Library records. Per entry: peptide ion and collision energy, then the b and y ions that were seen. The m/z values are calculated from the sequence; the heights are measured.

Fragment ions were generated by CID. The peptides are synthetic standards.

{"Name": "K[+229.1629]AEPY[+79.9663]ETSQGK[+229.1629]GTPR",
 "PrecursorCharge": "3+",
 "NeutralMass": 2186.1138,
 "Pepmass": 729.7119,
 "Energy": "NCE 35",
 "masses": [215.155, 215.624, 272.172, 373.219, 394.253, 422.764, 429.302, 430.241, 449.717, 486.793, 514.239, 530.309, 558.345, 564.762, 580.833, 608.278, 645.354, 655.398, 672.308, 766.869, 787.499, 815.395, 844.520, 879.447, 898.427, 907.958, 915.435, 958.482, 972.579, 1007.008, 1027.470, 1059.611, 1128.518, 1160.658, 1215.550, 1343.608, 1400.630, 1532.731, 1629.784],
 "heights": [200, 400, 2200, 500, 1500, 1801, 4800, 1801, 1000, 700, 400, 1899, 10000, 600, 2700, 1500, 1200, 900, 6001, 800, 1100, 7202, 1300, 2400, 900, 2100, 700, 3601, 600, 4099, 1500, 400, 600, 200, 300, 300, 500, 100, 200],
 "label": ["b2^2+", "y4^2+", "y2", "y3", "y5^2+", "y6^2+", "b2", "y4", "b5^2+", "y7^2+", "b6^2+", "y8^2+", "b3", "b7^2+", "y9^2+", "b8^2+", "y10^2+", "b4", "b9^2+", "y11^2+", "y5", "y12^2+", "y6", "b11^2+", "b5", "b12^2+", "y14^2+", "b13^2+", "y7", "b14^2+", "b6", "y8", "b7", "y9", "b8", "b9", "b10", "y11", "y12"]}

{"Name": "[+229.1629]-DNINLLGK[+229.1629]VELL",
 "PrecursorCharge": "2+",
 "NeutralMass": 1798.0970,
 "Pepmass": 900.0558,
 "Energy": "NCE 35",
 "masses": [345.197, 459.240, 557.376, 572.324, 663.911, 670.939, 686.367, 713.445, 777.966, 799.451, 830.555, 834.508, 887.576, 912.535, 969.557, 1000.660, 1113.745, 1227.787, 1340.871, 1454.914],
 "heights": [10000, 7300, 100, 500, 2900, 200, 900, 1801, 6099, 1200, 300, 7300, 1200, 500, 200, 1000, 500, 700, 200, 4399],
 "label": ["b1", "b2", "y8^2+", "b3", "b8^2+", "y10^2+", "b4", "b9^2+", "b10^2+", "b5", "y5", "b11^2+", "y6", "b6", "b7", "y7", "y8", "y9", "y10", "y11"]}

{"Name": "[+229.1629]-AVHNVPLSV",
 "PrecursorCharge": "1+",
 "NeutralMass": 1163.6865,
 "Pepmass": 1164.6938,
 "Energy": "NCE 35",
 "masses": [400.276, 537.335, 651.378, 750.446, 765.425, 847.499, 864.494, 960.583, 1047.615],
 "heights": [600, 1000, 5200, 10000, 700, 200, 300, 1200, 600],
 "label": ["b2", "b3", "b4", "b5", "y7", "b6", "y8", "b7", "b8"]}

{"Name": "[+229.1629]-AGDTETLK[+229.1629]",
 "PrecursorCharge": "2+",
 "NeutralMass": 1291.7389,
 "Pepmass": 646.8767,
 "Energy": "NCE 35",
 "masses": [301.207, 358.229, 360.229, 376.276, 410.753, 468.266, 473.256, 489.360, 496.777, 574.303, 590.407, 703.346, 719.450, 804.394, 820.498, 917.478, 935.525, 992.546],
 "heights": [1163, 698, 233, 4187, 465, 465, 10000, 2094, 465, 1628, 3953, 2094, 930, 1395, 8838, 1628, 1163, 1395],
 "label": ["b1", "b2", "y4^2+", "y1", "y5^2+", "y6^2+", "b3", "y2", "y7^2+", "b4", "y3", "b5", "y4", "b6", "y5", "b7", "y6", "y7"]}

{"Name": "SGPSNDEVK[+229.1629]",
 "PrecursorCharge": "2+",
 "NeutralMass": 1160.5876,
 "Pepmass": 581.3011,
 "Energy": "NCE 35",
 "masses": [329.146, 376.276, 443.188, 460.748, 475.344, 509.274, 537.785, 558.215, 604.387, 687.258, 719.414, 786.326, 833.457, 920.489],
 "heights": [200, 6899, 400, 100, 3401, 10000, 600, 1400, 2200, 500, 2100, 1300, 1100, 300],
 "label": ["b4", "y1", "b5", "y6^2+", "y2", "y7^2+", "y8^2+", "b6", "y3", "b7", "y4", "b8", "y5", "y6"]}

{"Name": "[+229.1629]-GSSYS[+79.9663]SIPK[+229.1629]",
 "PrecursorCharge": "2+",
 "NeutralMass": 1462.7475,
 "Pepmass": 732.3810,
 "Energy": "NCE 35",
 "masses": [287.192, 374.224, 376.276, 461.256, 473.328, 502.257, 545.773, 586.413, 589.289, 624.319, 673.445, 791.317, 840.443, 878.349, 991.434, 1003.506, 1088.486, 1090.538],
 "heights": [300, 200, 2300, 400, 10000, 200, 300, 900, 700, 1100, 4600, 500, 300, 400, 2900, 200, 800, 100],
 "label": ["b1", "b2", "y1", "b3", "y2", "y6^2+", "y7^2+", "y3", "y8^2+", "b4", "y4", "b5", "y5", "b6", "b7", "y6", "b8", "y7"]}

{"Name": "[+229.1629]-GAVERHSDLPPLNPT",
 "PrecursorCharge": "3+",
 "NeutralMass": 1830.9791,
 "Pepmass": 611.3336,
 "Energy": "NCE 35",
 "masses": [217.118, 331.161, 541.298, 597.825, 638.351, 646.351, 751.435, 808.441],
 "heights": [500, 100, 200, 500, 300, 100, 800, 10000],
 "label": ["y2", "y3", "y5", "b9^2+", "y6", "b10^2+", "y7", "b13^2+"]}

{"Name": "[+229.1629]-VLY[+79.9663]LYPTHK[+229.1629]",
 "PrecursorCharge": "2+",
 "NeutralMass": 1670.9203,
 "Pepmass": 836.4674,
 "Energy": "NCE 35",
 "masses": [329.239, 376.276, 437.753, 442.323, 513.335, 614.382, 615.810, 648.833, 672.352, 685.352, 711.435, 798.436, 874.498, 961.500, 987.582, 1058.552, 1159.600, 1230.612, 1296.659, 1343.696],
 "heights": [3101, 10000, 100, 1899, 1400, 700, 100, 400, 1700, 1801, 8799, 6299, 3201, 7900, 1801, 300, 400, 600, 3899, 3701],
 "label": ["b1", "y1", "y5^2+", "b2", "y2", "y3", "y7^2+", "b8^2+", "y8^2+", "b3", "y4", "b4", "y5", "b5", "y6", "b6", "b7", "y7", "b8", "y8"]}

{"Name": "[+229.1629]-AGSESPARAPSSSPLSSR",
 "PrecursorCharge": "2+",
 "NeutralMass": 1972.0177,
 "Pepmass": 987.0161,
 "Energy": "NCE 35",
 "masses": [301.207, 358.229, 445.261, 462.267, 494.757, 528.785, 559.320, 572.807, 574.303, 577.312, 646.352, 656.852, 661.335, 664.344, 700.368, 707.860, 733.384, 756.386, 758.388, 764.889, 808.405, 812.928, 820.416, 829.425, 836.916, 856.444, 899.960, 917.469, 988.506, 1056.564, 1144.607, 1153.616, 1240.648, 1312.697, 1327.680, 1399.729, 1414.712, 1511.765, 1624.849, 1711.881, 1798.913],
 "heights": [488, 244, 975, 244, 244, 732, 1951, 732, 4878, 244, 732, 1219, 3171, 244, 10000, 488, 975, 975, 732, 1708, 975, 1951, 244, 1464, 1464, 3416, 6343, 5366, 1219, 1708, 488, 488, 488, 1219, 732, 4634, 1464, 244, 488, 244, 3416],
 "label": ["b1", "b2", "b3", "y4", "y10^2+", "b9^2+", "y5", "y11^2+", "b4", "b10^2+", "y6", "y13^2+", "b5", "b12^2+", "y14^2+", "b13^2+", "y7", "b14^2+", "b6", "y15^2+", "y16^2+", "b15^2+", "y8", "b7", "y17^2+", "b16^2+", "b17^2+", "y9", "y10", "b9", "y11", "b10", "b11", "y13", "b12", "y14", "b13", "b14", "b15", "b16", "b17"]}

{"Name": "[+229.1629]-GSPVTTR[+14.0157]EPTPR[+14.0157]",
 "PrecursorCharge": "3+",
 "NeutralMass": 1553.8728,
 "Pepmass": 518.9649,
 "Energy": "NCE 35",
 "masses": [189.135, 194.121, 242.648, 286.187, 287.192, 374.224, 387.235, 392.227, 442.751, 471.276, 471.782, 484.288, 493.275, 536.303, 542.809, 570.345, 584.830, 591.336, 613.330, 635.354, 671.393, 683.880, 772.440],
 "heights": [600, 100, 200, 800, 400, 1400, 100, 400, 500, 300, 2500, 10000, 400, 6099, 500, 2400, 300, 1000, 4600, 5000, 1801, 1200, 900],
 "label": ["y1", "y3^2+", "y4^2+", "y2", "b1", "b2", "y3", "y6^2+", "y7^2+", "b3", "b7^2+", "y4", "y8^2+", "b8^2+", "y9^2+", "b4", "b9^2+", "y10^2+", "y5", "b10^2+", "b5", "b11^2+", "b6"]}